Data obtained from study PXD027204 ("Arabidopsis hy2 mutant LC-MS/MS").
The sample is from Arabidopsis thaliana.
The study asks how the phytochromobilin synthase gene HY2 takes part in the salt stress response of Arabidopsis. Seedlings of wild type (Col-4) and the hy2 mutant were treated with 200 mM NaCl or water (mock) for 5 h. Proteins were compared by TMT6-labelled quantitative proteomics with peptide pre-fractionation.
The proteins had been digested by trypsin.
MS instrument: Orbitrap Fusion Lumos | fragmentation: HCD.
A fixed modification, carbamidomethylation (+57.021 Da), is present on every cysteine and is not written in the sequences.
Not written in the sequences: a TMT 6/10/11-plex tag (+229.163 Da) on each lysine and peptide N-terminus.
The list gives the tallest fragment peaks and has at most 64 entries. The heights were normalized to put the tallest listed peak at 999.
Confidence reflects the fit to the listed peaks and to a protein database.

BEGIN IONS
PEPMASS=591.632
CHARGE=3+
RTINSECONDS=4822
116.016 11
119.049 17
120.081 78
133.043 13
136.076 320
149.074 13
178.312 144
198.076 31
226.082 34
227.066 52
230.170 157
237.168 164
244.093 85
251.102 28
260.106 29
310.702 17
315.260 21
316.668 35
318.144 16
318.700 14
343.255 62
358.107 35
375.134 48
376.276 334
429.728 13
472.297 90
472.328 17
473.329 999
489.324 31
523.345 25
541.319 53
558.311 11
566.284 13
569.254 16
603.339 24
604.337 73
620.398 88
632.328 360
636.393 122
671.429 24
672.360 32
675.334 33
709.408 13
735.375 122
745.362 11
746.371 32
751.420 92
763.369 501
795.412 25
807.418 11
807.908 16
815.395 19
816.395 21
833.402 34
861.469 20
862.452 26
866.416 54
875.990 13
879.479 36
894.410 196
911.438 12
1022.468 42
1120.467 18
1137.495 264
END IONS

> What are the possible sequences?
LECMMQDYPK
Probability: 99%

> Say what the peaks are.
473.329 [y(2)+], 763.369 [b(4)+], 632.328 [b(3)+], 376.276 [y(1)+], 136.076 [Y immonium], 1137.495 [b(7)+], 894.410 [b(5)+], 237.168 [y(2)++], 230.170 [cleaved tag], 636.393 [y(3)+], 735.375 [a(4)+], 751.420 [y(4)+], 472.297 [b(2)+], 244.093 [QD internal], 604.337 [a(3)+], 343.255 [b(1)+], 866.416 [a(5)+], 375.134 [MQD internal], 1022.468 [b(6)+], 879.479 [y(5)+], 260.106 [MQ internal], 862.452 [y(5)-NH3+], 315.260 [a(1)+], 861.469 [y(5)-H2O+], 1120.467 [b(7)-NH3+], 318.700 [y(3)++], 133.043 [C(cam) immonium], 745.362 [b(4)-H2O+]
Another precursor seems to contribute: MAAGDASFTAPFK, 3+, precursor 591.32. Ions: 523.345 [y(2)+], 620.398 [y(3)+], 675.334 [b(5)+], 746.371 [b(6)+], 833.402 [b(7)+]